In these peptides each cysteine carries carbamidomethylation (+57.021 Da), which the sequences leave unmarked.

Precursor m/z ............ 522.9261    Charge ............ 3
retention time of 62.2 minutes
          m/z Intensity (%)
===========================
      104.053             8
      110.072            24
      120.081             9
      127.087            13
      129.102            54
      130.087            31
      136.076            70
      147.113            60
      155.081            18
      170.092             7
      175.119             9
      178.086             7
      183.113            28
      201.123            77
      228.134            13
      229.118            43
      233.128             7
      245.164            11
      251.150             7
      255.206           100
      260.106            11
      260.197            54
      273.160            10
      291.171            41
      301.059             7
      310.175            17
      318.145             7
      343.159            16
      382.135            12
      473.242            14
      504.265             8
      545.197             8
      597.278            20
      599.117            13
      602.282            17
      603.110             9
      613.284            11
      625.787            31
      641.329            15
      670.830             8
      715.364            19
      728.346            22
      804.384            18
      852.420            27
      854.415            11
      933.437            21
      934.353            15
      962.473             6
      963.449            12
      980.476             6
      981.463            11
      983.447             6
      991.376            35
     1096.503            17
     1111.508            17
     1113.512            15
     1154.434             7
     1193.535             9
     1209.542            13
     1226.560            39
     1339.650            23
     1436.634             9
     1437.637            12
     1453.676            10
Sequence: LDINMQHLEYYK
Chance of being right: 99%
Could also be: none close
PTMs: none | Molecular formula: C71H107N17O21S | Bonds covered: 9 of 11 | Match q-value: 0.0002 | From protein: Male fertility factor kl5 (kl-5, Q5LJN5) | Location: 379-390 | Species: Drosophila melanogaster | Precursor neutral mass: 1565.756 Da | Residues the ladder does not order: N4-M5, Q6-H7
Fragment matches:
y1 147.113
y2 310.175
y3 473.242
y4 602.282
y5 715.364
y7 980.476
y9(2+) 613.284
y11 1453.676
b2 229.118
y1-H2O 129.102
y1-NH3 130.087
y7-H2O 962.473
y7-NH3 963.449
y11-NH3 1436.634
a2 201.123
internal DIN 343.159
imm. M 104.053
imm. H 110.072
imm. Y 136.076
y11-NH3 13C 1437.637

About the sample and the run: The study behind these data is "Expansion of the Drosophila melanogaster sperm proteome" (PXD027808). Organism(s): Drosophila melanogaster. Proteolytic enzyme: trypsin. Mass spectrometer: Q Exactive.